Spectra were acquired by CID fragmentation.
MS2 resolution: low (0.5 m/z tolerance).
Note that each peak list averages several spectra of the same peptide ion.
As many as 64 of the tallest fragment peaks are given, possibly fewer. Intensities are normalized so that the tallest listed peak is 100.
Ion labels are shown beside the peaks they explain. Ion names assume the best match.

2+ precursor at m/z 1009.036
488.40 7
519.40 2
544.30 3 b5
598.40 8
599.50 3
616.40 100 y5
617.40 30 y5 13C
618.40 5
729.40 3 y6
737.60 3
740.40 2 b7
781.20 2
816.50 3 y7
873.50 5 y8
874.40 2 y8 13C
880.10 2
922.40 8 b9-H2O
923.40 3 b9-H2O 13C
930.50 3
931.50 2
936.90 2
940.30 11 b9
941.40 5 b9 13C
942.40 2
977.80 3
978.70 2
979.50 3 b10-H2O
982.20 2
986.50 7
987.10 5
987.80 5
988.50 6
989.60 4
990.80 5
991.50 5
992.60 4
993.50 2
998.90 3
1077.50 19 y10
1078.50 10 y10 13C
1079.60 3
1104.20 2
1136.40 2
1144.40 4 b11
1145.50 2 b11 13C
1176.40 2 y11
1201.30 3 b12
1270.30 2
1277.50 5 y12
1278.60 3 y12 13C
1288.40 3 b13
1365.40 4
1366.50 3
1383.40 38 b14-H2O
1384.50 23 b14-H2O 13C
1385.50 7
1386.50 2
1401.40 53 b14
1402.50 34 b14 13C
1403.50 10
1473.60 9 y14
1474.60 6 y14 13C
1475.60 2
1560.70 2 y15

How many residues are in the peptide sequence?
The peptide has 19 residues.

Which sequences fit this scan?
DIDLSPVTVGFGSIPPQFK
Probability: 0.99

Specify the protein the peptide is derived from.
Cytochrome P450 2E1 (Cyp2e1, P05182), residues 468 to 486.